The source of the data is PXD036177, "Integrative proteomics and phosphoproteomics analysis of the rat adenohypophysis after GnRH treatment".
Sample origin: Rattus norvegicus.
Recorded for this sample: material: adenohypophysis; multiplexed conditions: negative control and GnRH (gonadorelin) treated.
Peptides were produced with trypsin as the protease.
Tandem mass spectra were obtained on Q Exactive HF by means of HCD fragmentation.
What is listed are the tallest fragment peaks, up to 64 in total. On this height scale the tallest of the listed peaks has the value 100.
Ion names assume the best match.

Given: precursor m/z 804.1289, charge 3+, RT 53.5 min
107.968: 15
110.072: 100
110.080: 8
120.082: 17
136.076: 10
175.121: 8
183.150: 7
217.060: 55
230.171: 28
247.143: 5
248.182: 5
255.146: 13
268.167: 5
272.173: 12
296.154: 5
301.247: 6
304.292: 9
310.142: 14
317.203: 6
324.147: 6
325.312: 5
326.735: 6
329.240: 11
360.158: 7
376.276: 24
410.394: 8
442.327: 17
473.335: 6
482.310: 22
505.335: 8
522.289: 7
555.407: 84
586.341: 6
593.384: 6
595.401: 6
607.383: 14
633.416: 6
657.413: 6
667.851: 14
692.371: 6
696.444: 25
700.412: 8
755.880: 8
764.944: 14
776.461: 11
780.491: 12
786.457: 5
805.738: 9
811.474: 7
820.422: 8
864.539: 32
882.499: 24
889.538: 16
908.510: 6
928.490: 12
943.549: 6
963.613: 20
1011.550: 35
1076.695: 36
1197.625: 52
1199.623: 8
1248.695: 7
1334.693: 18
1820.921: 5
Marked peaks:
mz,ion
175.121,y1
272.173,y2
482.310,y4
595.401,y5
696.444,y6
811.474,y7
882.499,y8
1011.550,y9
1197.625,y10
1334.693,y11
667.851,y11++
928.490,y16++
329.240,b1
442.327,b2
555.407,b3
864.539,b6
963.613,b7
1076.695,b8
607.383,b9++
700.412,b10++
764.944,b11++
908.510,b14++
255.146,y2-NH3
301.247,a1
296.154,internal HW-CO
310.142,internal PPD
324.147,internal HW
110.072,imm H
230.171,cleaved tag
Matches:
#1 [TMT6plex]-VLLPPDVLHWEADTIPIPR - 99%
Elemental formula: C111[13C]4H181N26[15N]O29; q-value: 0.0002; Order taken from the database: P4-D6, P16-I17